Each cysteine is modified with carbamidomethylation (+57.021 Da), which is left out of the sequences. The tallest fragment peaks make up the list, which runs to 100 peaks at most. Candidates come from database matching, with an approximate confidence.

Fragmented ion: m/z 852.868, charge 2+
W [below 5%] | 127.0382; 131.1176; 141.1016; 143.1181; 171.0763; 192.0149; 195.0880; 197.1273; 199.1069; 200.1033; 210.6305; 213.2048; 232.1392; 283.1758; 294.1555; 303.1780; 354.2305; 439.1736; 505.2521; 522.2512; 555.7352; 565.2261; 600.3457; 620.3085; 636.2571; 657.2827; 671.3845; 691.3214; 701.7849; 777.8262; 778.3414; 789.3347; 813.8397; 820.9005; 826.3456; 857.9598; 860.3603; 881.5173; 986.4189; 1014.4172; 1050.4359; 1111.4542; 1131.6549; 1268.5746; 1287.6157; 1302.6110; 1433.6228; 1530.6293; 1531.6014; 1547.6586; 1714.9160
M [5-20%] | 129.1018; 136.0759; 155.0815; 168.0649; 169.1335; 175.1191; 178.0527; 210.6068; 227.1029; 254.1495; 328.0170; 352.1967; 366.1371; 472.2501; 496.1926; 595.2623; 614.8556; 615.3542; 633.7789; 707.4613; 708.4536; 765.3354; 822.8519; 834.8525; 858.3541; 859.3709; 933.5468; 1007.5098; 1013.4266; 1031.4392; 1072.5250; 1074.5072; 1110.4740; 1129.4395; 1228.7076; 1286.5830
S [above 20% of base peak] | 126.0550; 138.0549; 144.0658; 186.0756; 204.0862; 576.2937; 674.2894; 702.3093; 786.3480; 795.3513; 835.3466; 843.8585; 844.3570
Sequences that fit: not identified
Observed mass: 1703.721 Da

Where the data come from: The sample under study is from Homo sapiens. For digestion, trypsin was used. Measured on Q Exactive HF (HCD).